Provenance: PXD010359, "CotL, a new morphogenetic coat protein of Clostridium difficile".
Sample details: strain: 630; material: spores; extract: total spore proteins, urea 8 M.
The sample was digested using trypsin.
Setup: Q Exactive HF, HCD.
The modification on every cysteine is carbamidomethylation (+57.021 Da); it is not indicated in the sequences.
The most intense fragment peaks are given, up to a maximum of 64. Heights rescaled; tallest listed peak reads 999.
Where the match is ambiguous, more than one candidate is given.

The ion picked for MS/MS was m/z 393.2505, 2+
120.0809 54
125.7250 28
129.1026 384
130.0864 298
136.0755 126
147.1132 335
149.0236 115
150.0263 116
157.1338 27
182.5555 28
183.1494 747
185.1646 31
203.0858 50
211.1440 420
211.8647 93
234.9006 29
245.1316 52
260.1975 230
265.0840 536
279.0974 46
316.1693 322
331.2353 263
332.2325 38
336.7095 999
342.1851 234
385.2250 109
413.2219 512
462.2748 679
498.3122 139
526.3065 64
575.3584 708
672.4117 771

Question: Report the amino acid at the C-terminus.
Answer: K, lysine.

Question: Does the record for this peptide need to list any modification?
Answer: No reportable modification.

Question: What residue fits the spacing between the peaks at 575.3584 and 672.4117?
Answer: Gap of 97.0533 observed, consistent with residue mass 97.0528 for proline (P).

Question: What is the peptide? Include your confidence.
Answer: LPLMALK
Match probability: 99%

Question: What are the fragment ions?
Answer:
* 129.1026 = y1-H2O
* 130.0864 = y1-NH3
* 147.1132 = y1
* 183.1494 = a2
* 203.0858 = int(MA)
* 211.1440 = b2
* 245.1316 = int(LM)
* 260.1975 = y2
* 316.1693 = int(LMA)
* 331.2353 = y3
* 336.7095 = y6++
* 342.1851 = int(PLM)
* 413.2219 = int(PLMA)
* 462.2748 = y4
* 498.3122 = a5
* 526.3065 = b5
* 575.3584 = y5
* 672.4117 = y6

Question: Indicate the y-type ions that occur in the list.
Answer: y1, y2, y3, y4, y5 and y6.

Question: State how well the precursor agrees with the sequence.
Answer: Calculated m/z: 393.2513; error: -2.1 ppm.

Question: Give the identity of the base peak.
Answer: The peak at m/z 336.7095 is the ion y6++, which here means the last 6 residues (PLMALK), charge 2+.